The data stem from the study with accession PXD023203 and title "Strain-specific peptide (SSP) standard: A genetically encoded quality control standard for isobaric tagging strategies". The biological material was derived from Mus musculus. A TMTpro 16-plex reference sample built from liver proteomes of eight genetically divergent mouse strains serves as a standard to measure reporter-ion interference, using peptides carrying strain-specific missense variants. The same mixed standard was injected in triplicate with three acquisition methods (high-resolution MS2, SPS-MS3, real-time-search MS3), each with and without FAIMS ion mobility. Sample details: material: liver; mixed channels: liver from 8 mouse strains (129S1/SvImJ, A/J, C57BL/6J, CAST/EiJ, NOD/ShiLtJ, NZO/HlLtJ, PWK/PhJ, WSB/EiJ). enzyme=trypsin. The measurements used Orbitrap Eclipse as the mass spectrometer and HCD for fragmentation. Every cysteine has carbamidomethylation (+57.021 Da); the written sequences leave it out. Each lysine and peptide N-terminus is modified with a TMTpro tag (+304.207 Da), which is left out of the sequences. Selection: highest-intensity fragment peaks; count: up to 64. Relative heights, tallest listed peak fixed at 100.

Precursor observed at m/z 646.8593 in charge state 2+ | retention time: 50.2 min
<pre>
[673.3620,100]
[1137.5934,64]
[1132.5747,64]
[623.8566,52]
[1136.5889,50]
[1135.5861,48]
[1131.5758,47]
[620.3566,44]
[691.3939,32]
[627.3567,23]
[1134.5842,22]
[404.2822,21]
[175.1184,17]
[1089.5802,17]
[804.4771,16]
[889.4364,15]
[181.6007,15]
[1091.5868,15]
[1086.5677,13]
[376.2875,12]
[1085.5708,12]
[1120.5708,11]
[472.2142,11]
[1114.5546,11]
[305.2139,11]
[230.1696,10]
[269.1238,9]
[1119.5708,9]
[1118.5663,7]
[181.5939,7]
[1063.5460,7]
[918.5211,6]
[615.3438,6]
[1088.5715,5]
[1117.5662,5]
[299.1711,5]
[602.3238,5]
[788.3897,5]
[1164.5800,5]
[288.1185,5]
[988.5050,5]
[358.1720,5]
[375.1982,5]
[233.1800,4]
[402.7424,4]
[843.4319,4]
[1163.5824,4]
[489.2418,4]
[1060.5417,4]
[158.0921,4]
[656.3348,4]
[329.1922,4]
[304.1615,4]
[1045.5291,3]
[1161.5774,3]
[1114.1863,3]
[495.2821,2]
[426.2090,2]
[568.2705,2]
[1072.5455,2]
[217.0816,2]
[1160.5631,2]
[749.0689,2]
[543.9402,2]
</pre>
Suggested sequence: VTDALNAT[Formyl]R
How sure: 90%
Alternative assignments: n/a
Error: -1.3 ppm
Bond coverage: 8 of 8
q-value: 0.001
Source protein: 60 kDa heat shock protein, mitochondrial (Hspd1, P63038)
Location: 421-429
Protein's organism: Mus musculus
Precursor neutral mass: 1291.704 Da
Matched peaks: 158.0921 y1-NH3+, 175.1184 y1+, 288.1185 int. TDA, 299.1711 int. ALN, 304.1615 y2+, 305.2139 whole tag, 358.1720 y3-NH3+, 375.1982 y3+, 376.2875 a1+, 404.2822 b1+, 472.2142 y4-NH3+, 489.2418 y4+, 602.3238 y5+, 620.3566 b3+, 656.3348 y6-NH3+, 673.3620 y6+, 691.3939 b4+, 788.3897 y7+, 804.4771 b5+, 889.4364 y8+, 918.5211 b6+